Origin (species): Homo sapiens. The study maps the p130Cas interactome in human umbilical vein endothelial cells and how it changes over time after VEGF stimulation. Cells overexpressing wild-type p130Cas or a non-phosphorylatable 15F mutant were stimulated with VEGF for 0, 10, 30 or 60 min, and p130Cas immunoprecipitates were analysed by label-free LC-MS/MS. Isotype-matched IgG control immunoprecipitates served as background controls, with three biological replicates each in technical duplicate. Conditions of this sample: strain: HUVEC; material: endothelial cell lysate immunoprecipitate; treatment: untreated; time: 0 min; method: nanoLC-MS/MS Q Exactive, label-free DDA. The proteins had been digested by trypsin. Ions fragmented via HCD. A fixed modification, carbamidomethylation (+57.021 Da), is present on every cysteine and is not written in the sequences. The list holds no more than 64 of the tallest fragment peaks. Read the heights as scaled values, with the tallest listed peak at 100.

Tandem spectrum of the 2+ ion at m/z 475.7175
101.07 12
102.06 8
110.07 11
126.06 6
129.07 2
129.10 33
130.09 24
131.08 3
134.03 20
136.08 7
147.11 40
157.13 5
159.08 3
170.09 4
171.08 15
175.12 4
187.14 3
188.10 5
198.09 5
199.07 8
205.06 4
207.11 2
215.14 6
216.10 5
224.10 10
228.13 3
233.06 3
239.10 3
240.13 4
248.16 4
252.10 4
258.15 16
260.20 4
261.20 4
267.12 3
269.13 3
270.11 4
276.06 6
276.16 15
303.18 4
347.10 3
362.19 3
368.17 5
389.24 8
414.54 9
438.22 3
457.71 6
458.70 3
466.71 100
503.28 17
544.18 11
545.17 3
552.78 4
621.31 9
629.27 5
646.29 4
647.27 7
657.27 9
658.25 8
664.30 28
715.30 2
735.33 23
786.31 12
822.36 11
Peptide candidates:
1) QSACN[Deamidated]LEK [very high]
Share of listed intensity explained: 69%
From protein: Myosin-9 (MYH9, P35579)
Taxon: Homo sapiens
Precursor neutral mass: 949.420 Da
Peaks accounted for:
y1: 147.11
y2: 276.16
y3: 389.24
y5: 664.30
y6: 735.33
y6(2+): 368.17
y7: 822.36
b2: 216.10
y1-H2O: 129.10
y1-NH3: 130.09
y2-H2O: 258.15
y5-H2O: 646.29
y5-NH3: 647.27
b2-H2O: 198.09
b2-NH3: 199.07
b3-H2O: 269.13
b3-NH3: 270.11
b5-H2O: 544.18
b5-NH3: 545.17
b6-H2O: 657.27
b6-NH3: 658.25
b7-H2O: 786.31
a1: 101.07
a2: 188.10
precursor-H2O(2+): 466.71
SA-CO internal: 131.08
SA internal: 159.08
CN[Deamidated] internal: 276.06
ACN[Deamidated] internal: 347.10
imm E: 102.06